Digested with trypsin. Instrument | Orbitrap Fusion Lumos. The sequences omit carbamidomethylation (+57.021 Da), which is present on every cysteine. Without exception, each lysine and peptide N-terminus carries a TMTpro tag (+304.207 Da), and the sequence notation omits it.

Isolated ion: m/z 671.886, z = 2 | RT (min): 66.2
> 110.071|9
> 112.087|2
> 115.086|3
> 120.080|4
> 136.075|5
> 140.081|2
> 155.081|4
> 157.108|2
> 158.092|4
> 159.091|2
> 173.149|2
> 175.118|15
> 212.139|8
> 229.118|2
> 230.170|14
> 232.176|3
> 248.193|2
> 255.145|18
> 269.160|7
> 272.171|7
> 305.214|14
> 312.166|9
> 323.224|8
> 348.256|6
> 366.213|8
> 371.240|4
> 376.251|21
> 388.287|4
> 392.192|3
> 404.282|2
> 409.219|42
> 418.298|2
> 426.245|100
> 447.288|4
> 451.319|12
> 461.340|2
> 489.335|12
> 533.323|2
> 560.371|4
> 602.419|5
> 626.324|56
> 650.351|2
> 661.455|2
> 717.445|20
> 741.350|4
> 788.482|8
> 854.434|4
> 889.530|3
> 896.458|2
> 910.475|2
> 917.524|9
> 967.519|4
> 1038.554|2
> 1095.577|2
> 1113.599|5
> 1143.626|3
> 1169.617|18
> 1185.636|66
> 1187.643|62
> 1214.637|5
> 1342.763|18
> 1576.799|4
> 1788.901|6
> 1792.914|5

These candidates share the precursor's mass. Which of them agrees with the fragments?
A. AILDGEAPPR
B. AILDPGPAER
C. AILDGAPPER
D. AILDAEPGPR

Select D (AILDAEPGPR).

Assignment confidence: 0.99
Peak assignments: Imm-R-NH3 at 112.09; internal-PG at 155.08; y1-H2O at 157.11; y1-NH3 at 158.09; y1 at 175.12; internal-LD at 229.12; y2-NH3 at 255.15; y2 at 272.17; cleaved tag at 305.21; y3-NH3 at 312.17; a1 at 348.26; b1 at 376.25; y4-NH3 at 409.22; y4 at 426.25; a2 at 461.34; b2 at 489.34; b3 at 602.42; y6 at 626.32; b4 at 717.45; y7 at 741.35; b5 at 788.48; y8 at 854.43; a6 at 889.53; b6 at 917.52; y9 at 967.52; parent at 1342.76